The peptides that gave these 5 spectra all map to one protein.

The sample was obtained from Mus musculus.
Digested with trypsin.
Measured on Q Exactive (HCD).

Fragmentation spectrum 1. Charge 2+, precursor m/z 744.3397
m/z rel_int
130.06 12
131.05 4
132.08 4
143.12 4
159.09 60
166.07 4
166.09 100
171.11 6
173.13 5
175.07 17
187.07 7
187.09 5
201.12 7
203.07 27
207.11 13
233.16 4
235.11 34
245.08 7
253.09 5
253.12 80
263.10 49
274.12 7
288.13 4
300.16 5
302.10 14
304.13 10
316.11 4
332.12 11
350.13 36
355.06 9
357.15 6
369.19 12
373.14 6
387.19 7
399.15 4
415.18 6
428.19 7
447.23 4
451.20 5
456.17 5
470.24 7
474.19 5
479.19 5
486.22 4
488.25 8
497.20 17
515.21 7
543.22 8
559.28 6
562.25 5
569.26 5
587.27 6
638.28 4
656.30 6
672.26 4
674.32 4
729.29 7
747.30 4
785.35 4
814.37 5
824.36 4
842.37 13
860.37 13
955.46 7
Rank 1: LSWTADEGIFDSF
Conf.: 99%
Marked peaks: 143.12 (internal GI-CO) | 159.09 (W immonium) | 166.09 (y1) | 171.11 (internal GI) | 173.13 (a2) | 175.07 (internal DS-CO) | 187.07 (internal AD) | 201.12 (b2) | 203.07 (internal DS) | 235.11 (y2-H2O) | 245.08 (internal DE) | 253.12 (y2) | 263.10 (internal FD) | 274.12 (internal SW) | 288.13 (internal WT) | 300.16 (internal EGI) | 302.10 (internal DEG) | 316.11 (internal ADE) | 350.13 (y3-H2O) | 369.19 (b3-H2O) | 373.14 (internal ADEG) | 415.18 (internal DEGI) | 447.23 (internal EGIF) | 470.24 (b4-H2O) | 488.25 (b4) | 497.20 (y4-H2O) | 515.21 (y4) | 559.28 (b5) | 656.30 (b6-H2O) | 674.32 (b6) | 785.35 (b7-H2O) | 814.37 (y7) | 842.37 (b8-H2O) | 860.37 (b8) | 955.46 (b9-H2O)

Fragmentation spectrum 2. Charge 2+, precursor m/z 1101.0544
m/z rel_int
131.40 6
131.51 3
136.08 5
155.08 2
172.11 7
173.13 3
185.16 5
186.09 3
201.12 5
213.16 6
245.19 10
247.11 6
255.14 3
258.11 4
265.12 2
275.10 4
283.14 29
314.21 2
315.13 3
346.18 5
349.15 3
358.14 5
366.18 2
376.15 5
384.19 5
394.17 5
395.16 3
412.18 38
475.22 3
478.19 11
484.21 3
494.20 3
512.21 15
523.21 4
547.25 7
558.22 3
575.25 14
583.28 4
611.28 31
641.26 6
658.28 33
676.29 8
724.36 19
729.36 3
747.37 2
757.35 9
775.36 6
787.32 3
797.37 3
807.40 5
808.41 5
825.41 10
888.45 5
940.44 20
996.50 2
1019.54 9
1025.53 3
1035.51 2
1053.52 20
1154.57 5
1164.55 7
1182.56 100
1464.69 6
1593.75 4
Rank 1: DATSHVLTDLEPGQEYTVLL
Conf.: 99%
Marked peaks: 136.08 (Y immonium) | 155.08 (internal PG) | 173.13 (internal TV-CO) | 185.16 (internal VL-CO) | 186.09 (internal GQ) | 201.12 (internal TV) | 213.16 (internal VL) | 245.19 (y2) | 247.11 (internal YT-H2O) | 258.11 (internal QE) | 265.12 (internal YT) | 283.14 (internal PGQ) | 314.21 (internal VLT) | 315.13 (internal GQE) | 412.18 (internal EPGQ) | 478.19 (internal GQEY) | 484.21 (a5) | 494.20 (b5-H2O) | 512.21 (b5) | 575.25 (internal PGQEY) | 583.28 (a6) | 611.28 (b6) | 676.29 (internal PGQEYT) | 724.36 (b7) | 797.37 (b15^2) | 807.40 (b8-H2O) | 825.41 (b8) | 940.44 (b9) | 1019.54 (y9) | 1025.53 (a10) | 1035.51 (b19^2) | 1053.52 (b10) | 1154.57 (a11) | 1164.55 (b11-H2O) | 1182.56 (b11) | 1464.69 (b14) | 1593.75 (b15)

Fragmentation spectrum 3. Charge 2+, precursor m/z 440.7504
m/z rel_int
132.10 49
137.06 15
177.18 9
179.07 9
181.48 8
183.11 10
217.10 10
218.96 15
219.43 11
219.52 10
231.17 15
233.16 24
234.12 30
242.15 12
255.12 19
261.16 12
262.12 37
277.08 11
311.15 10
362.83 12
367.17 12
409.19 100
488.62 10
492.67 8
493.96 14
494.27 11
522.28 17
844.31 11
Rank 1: NFFIQVL
Conf.: 95%
Marked peaks: 132.10 (y1) | 231.17 (y2) | 233.16 (internal FI-CO) | 234.12 (a2) | 242.15 (internal IQ) | 261.16 (internal FI) | 262.12 (b2) | 409.19 (b3)

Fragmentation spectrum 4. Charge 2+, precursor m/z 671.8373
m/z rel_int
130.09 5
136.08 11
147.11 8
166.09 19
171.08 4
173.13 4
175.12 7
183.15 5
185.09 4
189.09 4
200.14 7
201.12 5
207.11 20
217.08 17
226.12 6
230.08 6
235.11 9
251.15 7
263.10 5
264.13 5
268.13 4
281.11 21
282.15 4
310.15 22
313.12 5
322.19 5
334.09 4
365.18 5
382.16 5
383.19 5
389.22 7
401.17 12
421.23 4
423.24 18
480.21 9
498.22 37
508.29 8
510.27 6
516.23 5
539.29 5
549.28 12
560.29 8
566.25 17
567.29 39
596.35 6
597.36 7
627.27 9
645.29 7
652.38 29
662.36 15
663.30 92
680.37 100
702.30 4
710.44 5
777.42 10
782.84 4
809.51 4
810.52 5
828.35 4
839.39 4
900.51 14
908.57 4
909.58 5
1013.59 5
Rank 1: TAHISGLPPSTDF
Conf.: 99%
Marked peaks: 166.09 (y1) | 171.08 (internal ST-H2O) | 173.13 (internal IS-CO) | 185.09 (internal PS) | 189.09 (internal ST) | 201.12 (internal IS) | 217.08 (internal TD) | 251.15 (internal HI) | 263.10 (y2-H2O) | 264.13 (internal PPS-H2O) | 281.11 (y2) | 282.15 (internal PPS) | 310.15 (b3) | 322.19 (internal AHI) | 382.16 (y3) | 383.19 (internal PPST) | 389.22 (b8^2) | 401.17 (internal PSTD) | 423.24 (b4) | 498.22 (internal PPSTD) | 510.27 (b5) | 539.29 (a6) | 549.28 (b6-H2O) | 566.25 (y5) | 567.29 (b6) | 645.29 (y6-H2O) | 652.38 (a7) | 662.36 (b7-H2O) | 663.30 (y6) | 680.37 (b7) | 777.42 (b8)

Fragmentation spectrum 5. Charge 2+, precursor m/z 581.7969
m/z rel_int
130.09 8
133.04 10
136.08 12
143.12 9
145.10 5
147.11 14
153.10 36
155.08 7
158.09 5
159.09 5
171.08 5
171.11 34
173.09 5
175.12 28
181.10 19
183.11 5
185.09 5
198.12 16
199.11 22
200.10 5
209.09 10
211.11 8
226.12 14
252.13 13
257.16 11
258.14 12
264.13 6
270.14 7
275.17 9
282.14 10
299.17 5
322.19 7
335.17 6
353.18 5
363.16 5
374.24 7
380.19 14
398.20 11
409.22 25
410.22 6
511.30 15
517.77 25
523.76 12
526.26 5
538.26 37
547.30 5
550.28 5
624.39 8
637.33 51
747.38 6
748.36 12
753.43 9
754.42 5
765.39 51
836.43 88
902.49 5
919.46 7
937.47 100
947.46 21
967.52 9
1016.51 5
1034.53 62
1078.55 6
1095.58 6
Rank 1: [Carbamidomethyl]-APTAQVESFR
Conf.: 85%
Marked peaks: 145.10 (internal TA-CO) | 155.08 (internal TA-H2O) | 158.09 (y1-NH3) | 171.11 (internal PT-CO) | 173.09 (internal TA) | 175.12 (y1) | 181.10 (internal PT-H2O) | 198.12 (a2) | 199.11 (internal PT) | 200.10 (internal AQ) | 226.12 (b2) | 252.13 (internal PTA-H2O) | 270.14 (internal PTA) | 299.17 (a3) | 322.19 (y2) | 380.19 (b4-H2O) | 398.20 (b4) | 409.22 (y3) | 517.77 (y9^2) | 526.26 (b5) | 538.26 (y4) | 637.33 (y5) | 747.38 (y6-H2O) | 748.36 (y6-NH3) | 765.39 (y6) | 836.43 (y7) | 919.46 (y8-H2O) | 937.47 (y8) | 1016.51 (y9-H2O) | 1034.53 (y9)

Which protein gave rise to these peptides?
Tenascin (Tnc, Q80YX1).